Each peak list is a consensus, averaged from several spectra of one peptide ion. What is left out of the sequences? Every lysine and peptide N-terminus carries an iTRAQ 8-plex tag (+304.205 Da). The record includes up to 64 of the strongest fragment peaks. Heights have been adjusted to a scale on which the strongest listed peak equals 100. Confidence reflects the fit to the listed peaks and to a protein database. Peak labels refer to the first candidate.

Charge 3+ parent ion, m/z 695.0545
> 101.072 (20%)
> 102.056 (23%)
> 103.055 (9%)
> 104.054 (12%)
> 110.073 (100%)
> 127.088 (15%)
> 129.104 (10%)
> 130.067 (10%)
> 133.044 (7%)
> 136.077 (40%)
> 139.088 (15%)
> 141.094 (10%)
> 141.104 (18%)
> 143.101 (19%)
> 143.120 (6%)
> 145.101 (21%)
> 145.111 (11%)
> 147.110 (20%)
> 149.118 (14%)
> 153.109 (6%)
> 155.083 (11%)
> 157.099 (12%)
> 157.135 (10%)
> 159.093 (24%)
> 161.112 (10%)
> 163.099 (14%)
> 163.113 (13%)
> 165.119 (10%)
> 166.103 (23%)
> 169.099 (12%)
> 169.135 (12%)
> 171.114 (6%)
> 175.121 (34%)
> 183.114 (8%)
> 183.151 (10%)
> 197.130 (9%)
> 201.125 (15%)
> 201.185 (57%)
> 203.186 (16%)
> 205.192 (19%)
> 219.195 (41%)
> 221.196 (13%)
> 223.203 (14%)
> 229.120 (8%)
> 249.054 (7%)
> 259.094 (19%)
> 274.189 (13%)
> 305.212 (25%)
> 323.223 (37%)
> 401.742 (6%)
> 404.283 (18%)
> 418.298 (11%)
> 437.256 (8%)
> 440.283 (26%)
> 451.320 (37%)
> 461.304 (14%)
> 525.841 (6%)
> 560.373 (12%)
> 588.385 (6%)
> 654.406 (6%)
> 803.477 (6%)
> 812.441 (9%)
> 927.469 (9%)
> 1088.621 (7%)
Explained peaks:
mz,ion
175.121,y1
437.256,y3
812.441,y6
927.469,y7
404.283,b1
461.304,b2
560.373,b3
101.072,immonium Q
136.077,immonium Y
305.212,tag ion
Putative peptide: VGVNQVVGVN(deam)LFDVYR [80%] / VGVN(deam)QVVGVNLFDVYR [5%]
The site of the modification is ambiguous.
Protein: Phenylalanine--tRNA ligase beta subunit (pheT, P07395)
Residues: 730-745
Organism: Escherichia coli

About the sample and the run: Sample: Escherichia coli. The data were collected using HCD fragmentation.